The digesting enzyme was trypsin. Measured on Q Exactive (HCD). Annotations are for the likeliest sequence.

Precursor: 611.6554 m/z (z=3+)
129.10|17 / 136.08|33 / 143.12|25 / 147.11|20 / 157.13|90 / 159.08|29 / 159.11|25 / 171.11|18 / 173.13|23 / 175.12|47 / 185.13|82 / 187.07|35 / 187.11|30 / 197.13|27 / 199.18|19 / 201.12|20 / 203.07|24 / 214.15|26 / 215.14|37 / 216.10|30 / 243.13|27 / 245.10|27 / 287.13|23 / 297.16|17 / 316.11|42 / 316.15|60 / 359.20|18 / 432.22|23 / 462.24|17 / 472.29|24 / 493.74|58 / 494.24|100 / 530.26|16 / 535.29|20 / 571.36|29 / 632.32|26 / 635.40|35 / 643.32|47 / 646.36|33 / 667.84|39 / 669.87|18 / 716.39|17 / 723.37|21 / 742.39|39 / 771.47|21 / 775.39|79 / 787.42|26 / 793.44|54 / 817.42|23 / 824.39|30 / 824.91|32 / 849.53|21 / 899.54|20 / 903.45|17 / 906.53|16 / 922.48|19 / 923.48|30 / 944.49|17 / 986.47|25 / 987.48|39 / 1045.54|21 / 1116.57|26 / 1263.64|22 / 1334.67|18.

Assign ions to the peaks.
- 129.10: y1-H2O
- 136.08: immonium Y
- 147.11: y1
- 157.13: a2
- 159.11: y3 2+
- 185.13: b2
- 287.13: int(SQA)
- 632.32: y11 2+
- 667.84: y12 2+
- 723.37: b13 2+
- 775.39: y14 2+
- 817.42: y7
- 824.91: y15 2+
- 903.45: b9
- 1045.54: y9
- 1116.57: y10
- 1263.64: y11
- 1334.67: y12

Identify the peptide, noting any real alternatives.
LAVSQAFADLHEYAGIK [99%]
Apparently also in the isolation window: SDLLEITAPM[Oxidation]VGTFYR (3+, m/z 610.31): y1 175.12, b2 203.07, b3 316.15, y5 643.32, y6 742.39, y8 986.47